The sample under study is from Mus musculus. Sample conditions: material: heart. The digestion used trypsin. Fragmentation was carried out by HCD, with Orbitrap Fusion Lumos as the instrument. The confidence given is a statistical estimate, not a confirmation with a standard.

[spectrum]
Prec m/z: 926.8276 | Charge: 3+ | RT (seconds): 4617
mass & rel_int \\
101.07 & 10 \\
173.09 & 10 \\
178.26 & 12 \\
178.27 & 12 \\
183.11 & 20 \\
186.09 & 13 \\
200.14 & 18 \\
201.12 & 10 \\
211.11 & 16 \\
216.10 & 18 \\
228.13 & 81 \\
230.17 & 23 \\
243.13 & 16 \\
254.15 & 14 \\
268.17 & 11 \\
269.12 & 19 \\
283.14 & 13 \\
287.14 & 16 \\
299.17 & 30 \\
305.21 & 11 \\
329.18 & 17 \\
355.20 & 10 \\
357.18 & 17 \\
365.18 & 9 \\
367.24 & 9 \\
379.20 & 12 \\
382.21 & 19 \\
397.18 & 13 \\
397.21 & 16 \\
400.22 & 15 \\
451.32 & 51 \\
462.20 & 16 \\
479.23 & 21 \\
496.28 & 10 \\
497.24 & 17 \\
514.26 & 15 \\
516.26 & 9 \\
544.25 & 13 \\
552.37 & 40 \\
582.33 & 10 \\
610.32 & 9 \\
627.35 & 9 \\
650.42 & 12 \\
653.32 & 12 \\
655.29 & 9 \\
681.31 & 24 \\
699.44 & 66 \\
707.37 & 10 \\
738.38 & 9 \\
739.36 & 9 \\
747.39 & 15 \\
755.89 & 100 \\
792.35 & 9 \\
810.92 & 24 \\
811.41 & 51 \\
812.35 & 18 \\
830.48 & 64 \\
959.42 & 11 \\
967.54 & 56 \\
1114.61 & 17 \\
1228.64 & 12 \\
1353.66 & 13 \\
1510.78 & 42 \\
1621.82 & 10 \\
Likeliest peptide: LNATNIELATVQPGQNFHMFTK(+304.21)
Assignment confidence: very high, 99%
Lower-ranked matches: none
Modified residues: a TMTpro tag on K22; Formula: C118[13C]7H197N31[15N]2O36S; Precursor error: +4.1 ppm; Backbone bonds with an ion: 14 of 21; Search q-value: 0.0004; Source protein: Proteasome subunit alpha type-5 (Psma5, Q9Z2U1); Protein positions: 210-231; Species: Mus musculus; Neutral mass: 2777.461 Da; Order not shown by the fragments: L1-N2, E7-Q12, G14-Q15
Fragment ions:
  451.32 y1
  552.37 y2
  699.44 y3
  830.48 y4
  967.54 y5
  1114.61 y6
  1228.64 y7
  707.37 y9^2
  1510.78 y10
  755.89 y10^2
  228.13 b2
  299.17 b3
  400.22 b4
  514.26 b5
  627.35 b6
  747.39 y10-NH3^2
  1621.82 y11-NH3
  810.92 y11-H2O^2
  811.41 y11-NH3^2
  211.11 b2-NH3
  382.21 b4-H2O
  497.24 b5-NH3
  610.32 b6-NH3
  738.38 b7-H2O
  739.36 b7-NH3
  200.14 a2
  173.09 AT internal
  183.11 TV-H2O internal
  186.09 NA internal
  201.12 TV internal
  216.10 TN internal
  243.13 IE internal
  269.12 NAT-H2O internal
  283.14 QPG internal
  287.14 NAT internal
  329.18 TNI internal
  357.18 NIE internal
  397.18 PGQN internal
  544.25 PGQNF internal
  681.31 PGQNFH internal
  101.07 imm(Q)
  305.21 whole tag